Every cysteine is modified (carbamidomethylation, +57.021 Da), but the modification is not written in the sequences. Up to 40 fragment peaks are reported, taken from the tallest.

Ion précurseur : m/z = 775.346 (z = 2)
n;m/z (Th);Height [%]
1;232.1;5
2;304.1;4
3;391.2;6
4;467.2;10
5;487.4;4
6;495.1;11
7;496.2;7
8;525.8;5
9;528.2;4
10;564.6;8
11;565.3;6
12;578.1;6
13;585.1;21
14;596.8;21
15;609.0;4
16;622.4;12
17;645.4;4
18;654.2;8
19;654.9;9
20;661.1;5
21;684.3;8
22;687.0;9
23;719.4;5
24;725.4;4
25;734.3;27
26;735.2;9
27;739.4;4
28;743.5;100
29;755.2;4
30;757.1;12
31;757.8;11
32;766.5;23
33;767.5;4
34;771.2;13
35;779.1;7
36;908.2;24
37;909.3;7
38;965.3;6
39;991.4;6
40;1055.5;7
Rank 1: IEDHM(ox)HSVGHSER, secure
Modified residues: oxidation on M5; Elemental formula: C62H96N22O23S; Theoretical neutral mass: 1548.6739 Da; Backbone bonds with an ion: 10 of 12; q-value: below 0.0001; From protein: Valine--tRNA ligase (valS, Q05873); Residues: 339-351; Taxon: Bacillus subtilis; Precursor neutral mass: 1548.677 Da; Order not fixed by the main ion series: I1-E2, E12-R13
Identified fragments:
| m/z | ion |
|---|---|
| 908.2 | y8 |
| 766.5 | prec-H2O++ |
| 585.1 | y5 |
| 596.8 | y10++ |
| 771.2 | y7 |
| 495.1 | b4 |
| 467.2 | a4 |
| 654.2 | y11++ |
| 684.3 | y6 |
| 779.1 | b6 |
| 1055.5 | y9 |
| 909.3 | y8 isotope |
| 391.2 | y3 |
| 965.3 | b8 |
| 528.2 | y4 |
| 304.1 | y2 |

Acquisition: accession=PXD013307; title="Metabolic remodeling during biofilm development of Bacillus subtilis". The biological source of the sample is Bacillus subtilis subsp. subtilis NCIB 3610 = ATCC 6051 = DSM 10. Conditions of this sample: strain: NCIB 3610; material: pellicle biofilm cells; time: 32 h. The proteins had been digested by trypsin. The fragmentation method was HCD. MS2 resolution: low (0.5 m/z tolerance).